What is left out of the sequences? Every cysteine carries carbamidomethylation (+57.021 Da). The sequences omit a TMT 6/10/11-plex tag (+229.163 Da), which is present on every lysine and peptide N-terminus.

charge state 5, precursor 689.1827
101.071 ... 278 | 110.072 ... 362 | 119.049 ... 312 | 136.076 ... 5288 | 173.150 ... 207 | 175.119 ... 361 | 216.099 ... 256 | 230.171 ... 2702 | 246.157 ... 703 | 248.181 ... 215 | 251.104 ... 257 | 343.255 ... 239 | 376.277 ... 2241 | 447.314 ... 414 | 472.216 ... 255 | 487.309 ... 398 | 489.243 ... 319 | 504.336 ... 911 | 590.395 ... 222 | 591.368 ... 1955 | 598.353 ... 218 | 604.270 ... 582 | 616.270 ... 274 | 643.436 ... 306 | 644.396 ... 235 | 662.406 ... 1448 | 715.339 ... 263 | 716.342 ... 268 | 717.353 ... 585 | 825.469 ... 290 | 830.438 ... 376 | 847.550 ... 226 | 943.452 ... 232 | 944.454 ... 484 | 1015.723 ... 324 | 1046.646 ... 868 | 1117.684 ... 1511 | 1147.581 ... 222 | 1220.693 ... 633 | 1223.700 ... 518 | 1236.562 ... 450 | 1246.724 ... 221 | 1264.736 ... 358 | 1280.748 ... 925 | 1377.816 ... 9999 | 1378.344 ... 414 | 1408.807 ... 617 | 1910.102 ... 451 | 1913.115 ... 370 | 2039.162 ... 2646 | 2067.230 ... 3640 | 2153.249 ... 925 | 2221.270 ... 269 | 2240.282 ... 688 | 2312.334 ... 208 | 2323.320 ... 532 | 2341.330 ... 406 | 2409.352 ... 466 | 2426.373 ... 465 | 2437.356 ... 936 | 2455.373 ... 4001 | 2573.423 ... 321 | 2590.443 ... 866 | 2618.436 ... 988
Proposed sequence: IM[+15.9949]KAQAYQTGKDISTNYYASQK (prob. 0.99)
Mods: oxidation on M2
Elemental formula: C142[13C]16H253N33[15N]4O45S
Precursor mass error: -0.4 ppm
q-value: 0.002
Protein match: Endoplasmin (HSP90B1, P14625)
Position in protein: 661-682
Precursor neutral mass: 3440.877 Da
Residues whose order the peaks leave open: M2-K3, A4-Q5, T9-D12, I13-Y17
What each peak is:
101.071 ... 278 Q immonium | 110.072 ... 362 unknown | 119.049 ... 312 unknown | 136.076 ... 5288 Y immonium | 173.150 ... 207 unknown | 175.119 ... 361 unknown | 216.099 ... 256 unknown | 230.171 ... 2702 cleaved tag | 246.157 ... 703 unknown | 248.181 ... 215 unknown | 251.104 ... 257 unknown | 343.255 ... 239 b1+ | 376.277 ... 2241 y1+ | 447.314 ... 414 unknown | 472.216 ... 255 unknown | 487.309 ... 398 y2-NH3+ | 489.243 ... 319 unknown | 504.336 ... 911 y2+ | 590.395 ... 222 unknown | 591.368 ... 1955 y3+ | 598.353 ... 218 unknown | 604.270 ... 582 unknown | 616.270 ... 274 unknown | 643.436 ... 306 unknown | 644.396 ... 235 y4-H2O+ | 662.406 ... 1448 y4+ | 715.339 ... 263 unknown | 716.342 ... 268 unknown | 717.353 ... 585 unknown | 825.469 ... 290 y5+ | 830.438 ... 376 unknown | 847.550 ... 226 b3+ | 943.452 ... 232 unknown | 944.454 ... 484 unknown | 1015.723 ... 324 unknown | 1046.646 ... 868 b5+ | 1117.684 ... 1511 b6+ | 1147.581 ... 222 unknown | 1220.693 ... 633 unknown | 1223.700 ... 518 unknown | 1236.562 ... 450 unknown | 1246.724 ... 221 unknown | 1264.736 ... 358 unknown | 1280.748 ... 925 b7+ | 1377.816 ... 9999 unknown | 1378.344 ... 414 unknown | 1408.807 ... 617 b8+ | 1910.102 ... 451 unknown | 1913.115 ... 370 unknown | 2039.162 ... 2646 b12+ | 2067.230 ... 3640 unknown | 2153.249 ... 925 unknown | 2221.270 ... 269 b14-H2O+ | 2240.282 ... 688 unknown | 2312.334 ... 208 unknown | 2323.320 ... 532 b15-NH3+ | 2341.330 ... 406 unknown | 2409.352 ... 466 unknown | 2426.373 ... 465 unknown | 2437.356 ... 936 b16-NH3+ | 2455.373 ... 4001 unknown | 2573.423 ... 321 unknown | 2590.443 ... 866 unknown | 2618.436 ... 988 unknown

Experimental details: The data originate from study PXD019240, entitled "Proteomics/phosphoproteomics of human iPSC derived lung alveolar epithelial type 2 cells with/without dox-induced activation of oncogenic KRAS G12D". Origin (species): Homo sapiens. Proteins were digested with trypsin. Instrument | Q Exactive HF-X. Charge deconvolution was applied to those fragments whose charge was readable.